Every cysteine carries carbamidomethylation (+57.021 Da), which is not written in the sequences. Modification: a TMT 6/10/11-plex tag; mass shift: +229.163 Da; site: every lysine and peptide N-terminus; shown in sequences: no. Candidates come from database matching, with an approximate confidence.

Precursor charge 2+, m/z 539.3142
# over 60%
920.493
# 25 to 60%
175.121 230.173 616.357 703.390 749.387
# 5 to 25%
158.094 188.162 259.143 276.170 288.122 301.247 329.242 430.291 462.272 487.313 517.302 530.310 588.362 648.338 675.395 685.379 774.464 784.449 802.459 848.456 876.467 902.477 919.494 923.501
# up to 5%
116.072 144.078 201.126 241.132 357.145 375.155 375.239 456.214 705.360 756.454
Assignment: VTGESVTR - 99%
Calculated mass: 1076.6029 Da | Bonds covered: 7 of 7 | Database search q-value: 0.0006 | Protein match: Transcriptional regulator, AraC family (Dhaf_0526, B8FUU7) | Residues: 45-52 | Species: Desulfitobacterium hafniense
Matched peaks:
ion	m/z
b5	703.390
intact tag	230.173
y1	175.121
b4	616.357
y7	749.387
y4	462.272
a1	301.247
y2-NH3	259.143
b1	329.242
b6	802.459
b5-H2O	685.379
y1-NH3	158.094
a6	774.464
a4	588.362
p-H2O^2	530.310
a5	675.395
y6	648.338
b3	487.313
b2	430.291
b6-H2O	784.449
y2	276.170
int. TGE	288.122
int. TGES	375.155
int. VT	201.126
y3	375.239

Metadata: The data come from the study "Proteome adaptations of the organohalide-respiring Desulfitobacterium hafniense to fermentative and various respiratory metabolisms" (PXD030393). Species of origin: Desulfitobacterium hafniense DCB-2. Experimental condition: strain: DCB-2; material: cells; extract: OFF-Gel peptide fraction; fraction: 07. Enzyme used for proteolysis: trypsin. For these measurements the instrument was Orbitrap Fusion Lumos and fragmentation was done by HCD.